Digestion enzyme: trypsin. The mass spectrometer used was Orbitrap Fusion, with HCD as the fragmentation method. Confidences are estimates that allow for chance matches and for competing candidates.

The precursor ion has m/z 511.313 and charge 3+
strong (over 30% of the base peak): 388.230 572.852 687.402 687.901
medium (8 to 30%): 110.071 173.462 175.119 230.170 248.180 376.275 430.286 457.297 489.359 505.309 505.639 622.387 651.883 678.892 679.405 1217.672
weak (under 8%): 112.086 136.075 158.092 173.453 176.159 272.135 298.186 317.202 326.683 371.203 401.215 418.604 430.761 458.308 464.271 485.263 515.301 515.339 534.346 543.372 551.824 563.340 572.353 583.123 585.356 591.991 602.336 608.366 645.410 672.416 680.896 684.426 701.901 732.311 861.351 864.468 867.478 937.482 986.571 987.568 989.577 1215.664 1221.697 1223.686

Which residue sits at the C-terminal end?
Arginine, R.

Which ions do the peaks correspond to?
y1+ 175.119; y3+ 388.230; y5++ 430.761; y7++ 551.824; y8++ 608.366; b1+ 317.202; b2+ 430.286; b3+ 543.372; b4+ 672.416; b5++ 515.339; b6++ 572.852; b7++ 622.387; b8++ 679.405; y1-NH3+ 158.092; y2-NH3+ 272.135; y3-NH3+ 371.203; prec-H2O+++ 505.309; prec-NH3+++ 505.639; internal EK[+229.1629]D 602.336; Imm-R-NH3 112.086; whole tag 230.170

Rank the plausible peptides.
{"[+229.1629]-SLIEK[+229.1629]DVNR": "high"}

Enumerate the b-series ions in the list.
b1, b2, b3, b4, b5, b6, b7 and b8.

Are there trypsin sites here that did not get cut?
Yes, 1; the enzyme did not cut after K5.

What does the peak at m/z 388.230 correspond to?
m/z 388.230 corresponds to y3+, i.e. the last 3 residues (VNR), charge 1+.

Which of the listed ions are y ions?
y1, y3, y5, y7 and y8.